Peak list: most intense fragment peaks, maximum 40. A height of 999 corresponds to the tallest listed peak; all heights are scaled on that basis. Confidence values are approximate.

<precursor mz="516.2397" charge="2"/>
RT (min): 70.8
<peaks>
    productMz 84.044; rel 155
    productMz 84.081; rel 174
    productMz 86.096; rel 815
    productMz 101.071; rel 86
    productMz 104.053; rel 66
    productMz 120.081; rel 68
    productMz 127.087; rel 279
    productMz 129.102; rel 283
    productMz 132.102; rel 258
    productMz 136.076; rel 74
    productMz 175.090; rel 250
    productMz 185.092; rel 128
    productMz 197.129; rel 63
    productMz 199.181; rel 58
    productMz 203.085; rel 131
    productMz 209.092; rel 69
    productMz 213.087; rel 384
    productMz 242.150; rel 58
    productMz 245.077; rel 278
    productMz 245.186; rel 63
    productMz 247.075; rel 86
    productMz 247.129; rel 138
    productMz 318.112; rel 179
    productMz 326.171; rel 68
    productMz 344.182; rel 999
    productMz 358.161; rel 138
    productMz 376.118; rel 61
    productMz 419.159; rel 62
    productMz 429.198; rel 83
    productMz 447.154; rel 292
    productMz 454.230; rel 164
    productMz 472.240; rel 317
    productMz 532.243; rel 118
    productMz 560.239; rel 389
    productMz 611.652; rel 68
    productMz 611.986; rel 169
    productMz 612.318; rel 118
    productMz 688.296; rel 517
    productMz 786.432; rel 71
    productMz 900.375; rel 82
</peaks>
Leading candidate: AMDEIQPDL
P(correct): 99%
Also possible: none in contention
Modified residues: none; Formula: C43H70N10O17S; Monoisotopic mass: 1030.4641 Da; Precursor error: +0.7 ppm; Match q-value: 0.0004; Protein match: Vacuolar protein sorting-associated protein 28 homolog (VPS28, Q9UK41); Organism: Homo sapiens; Neutral mass: 1030.465 Da
What each peak is:
| m/z | ion |
|---|---|
| 132.102 | y1 |
| 247.129 | y2 |
| 344.182 | y3 |
| 472.240 | y4 |
| 203.085 | b2 |
| 318.112 | b3 |
| 447.154 | b4 |
| 560.239 | b5 |
| 688.296 | b6 |
| 900.375 | b8 |
| 326.171 | y3-18 |
| 454.230 | y4-18 |
| 175.090 | a2 |
| 419.159 | a4 |
| 532.243 | a5 |
| 185.092 | int. PD-28 |
| 213.087 | int. PD |
| 242.150 | int. IQ |
| 245.077 | int. DE |
| 247.075 | int. MD |
| 358.161 | int. DEI |
| 376.118 | int. MDE |
| 84.044 | immonium E-18 |
| 86.096 | immonium L/I |
| 101.071 | immonium Q |
| 104.053 | immonium M |

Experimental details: The sample was sourced from Homo sapiens. The sample: run type: fraction series; strain: SK-N-MC expressing HLA-A*02:01; material: cells; health: Ewing sarcoma; treatment: interferon gamma; dose: 100 IU/mL; time: 24 h; extract: HLA class I peptides (bb7.2 immunoprecipitation); fraction: 8. The peptides were analyzed without enzymatic digestion. Run on Orbitrap Fusion, fragmented with HCD.